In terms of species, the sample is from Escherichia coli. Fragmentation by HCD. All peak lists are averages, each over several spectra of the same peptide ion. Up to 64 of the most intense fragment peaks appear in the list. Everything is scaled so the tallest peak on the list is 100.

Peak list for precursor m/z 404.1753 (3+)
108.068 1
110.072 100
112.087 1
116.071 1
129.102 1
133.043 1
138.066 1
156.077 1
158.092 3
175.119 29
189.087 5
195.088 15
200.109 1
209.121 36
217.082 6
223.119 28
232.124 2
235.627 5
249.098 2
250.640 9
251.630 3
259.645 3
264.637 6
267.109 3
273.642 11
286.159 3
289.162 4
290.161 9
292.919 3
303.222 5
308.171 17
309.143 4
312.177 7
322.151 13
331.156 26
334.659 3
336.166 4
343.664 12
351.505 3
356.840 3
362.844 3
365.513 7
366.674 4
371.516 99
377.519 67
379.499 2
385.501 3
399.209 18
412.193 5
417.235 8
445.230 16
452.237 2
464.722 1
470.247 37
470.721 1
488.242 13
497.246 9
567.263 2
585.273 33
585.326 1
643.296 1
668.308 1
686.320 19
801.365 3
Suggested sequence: HGLH(ph)TDASHR [99%]
PTMs: phosphorylation on H4; Theoretical neutral mass: 1209.5040 Da; Explained intensity: 56%; Backbone bonds with an ion: 8 of 9; Protein match: Phenylalanine--tRNA ligase beta subunit (pheT, P07395); Protein's organism: Escherichia coli; Order not shown by the fragments: H1-G2
Peak assignments:
  110.072 imm(H)
  112.087 imm(R-NH3)
  158.092 y1-NH3
  175.119 y1
  189.087 internal-TD-CO
  195.088 b2
  200.109 y3++
  217.082 internal-TD
  235.627 y4++
  290.161 b3-H2O
  308.171 b3
  312.177 y2
  334.659 y6-H2O++
  343.664 y6++
  371.516 parent-H3PO4+++
  399.209 y3
  452.237 y4-H2O
  470.247 y4
  567.263 y5-H2O
  585.273 y5
  668.308 y6-H2O
  686.320 y6